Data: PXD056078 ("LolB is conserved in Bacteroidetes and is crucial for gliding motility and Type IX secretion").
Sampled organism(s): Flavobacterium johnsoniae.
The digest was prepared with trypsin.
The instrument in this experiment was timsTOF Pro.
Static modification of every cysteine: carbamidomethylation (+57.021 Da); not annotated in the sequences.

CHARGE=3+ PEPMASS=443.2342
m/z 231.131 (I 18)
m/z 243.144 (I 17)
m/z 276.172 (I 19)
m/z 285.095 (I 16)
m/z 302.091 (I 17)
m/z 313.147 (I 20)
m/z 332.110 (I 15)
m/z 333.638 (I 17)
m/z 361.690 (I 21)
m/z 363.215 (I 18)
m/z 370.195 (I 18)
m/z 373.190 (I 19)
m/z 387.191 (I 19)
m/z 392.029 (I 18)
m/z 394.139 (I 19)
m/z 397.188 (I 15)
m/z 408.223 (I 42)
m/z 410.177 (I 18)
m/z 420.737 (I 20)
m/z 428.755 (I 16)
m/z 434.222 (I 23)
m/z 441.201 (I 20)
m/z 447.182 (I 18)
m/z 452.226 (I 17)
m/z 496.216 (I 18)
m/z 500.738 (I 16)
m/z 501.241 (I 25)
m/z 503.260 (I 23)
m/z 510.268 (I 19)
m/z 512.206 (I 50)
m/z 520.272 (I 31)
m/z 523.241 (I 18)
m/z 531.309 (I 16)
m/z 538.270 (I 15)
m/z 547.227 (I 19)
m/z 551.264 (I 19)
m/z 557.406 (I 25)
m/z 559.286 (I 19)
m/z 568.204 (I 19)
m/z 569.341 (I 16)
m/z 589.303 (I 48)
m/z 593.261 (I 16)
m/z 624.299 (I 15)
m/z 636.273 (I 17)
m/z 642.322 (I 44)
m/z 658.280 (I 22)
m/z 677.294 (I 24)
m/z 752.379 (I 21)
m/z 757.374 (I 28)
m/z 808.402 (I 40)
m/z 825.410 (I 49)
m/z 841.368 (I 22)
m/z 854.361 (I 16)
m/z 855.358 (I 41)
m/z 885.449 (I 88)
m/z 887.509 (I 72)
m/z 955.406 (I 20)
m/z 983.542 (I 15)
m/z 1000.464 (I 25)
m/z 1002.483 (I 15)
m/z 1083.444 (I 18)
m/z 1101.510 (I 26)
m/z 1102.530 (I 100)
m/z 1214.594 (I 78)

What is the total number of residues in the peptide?
11 residues in total.

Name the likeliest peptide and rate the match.
  IITDDKSFFNK (near certain)

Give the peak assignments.
- y2-H2O, 243.144
- y5-NH3++, 313.147
- internal TDD, 332.110
- y3, 408.223
- y7-H2O++, 434.222
- b8-NH3++, 452.226
- internal SFFN, 496.216
- y8++, 500.738
- internal KSFF, 510.268
- y4-NH3, 538.270
- y9++, 551.264
- y5, 642.322
- y7, 885.449
- y8, 1000.464
- y9, 1101.510
- y10, 1214.594

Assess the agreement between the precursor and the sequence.
m/z calculated: 443.2346. Resulting error: -0.9 ppm.

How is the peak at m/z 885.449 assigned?
What appears at m/z 885.449 is y7, namely the last 7 residues (DKSFFNK), charge 1+.

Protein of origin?
Chain length determinant protein (Fjoh_1029, A5FL56), residues 96 to 106.

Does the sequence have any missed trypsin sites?
The missed-cleavage count is 1, with no cut after K6.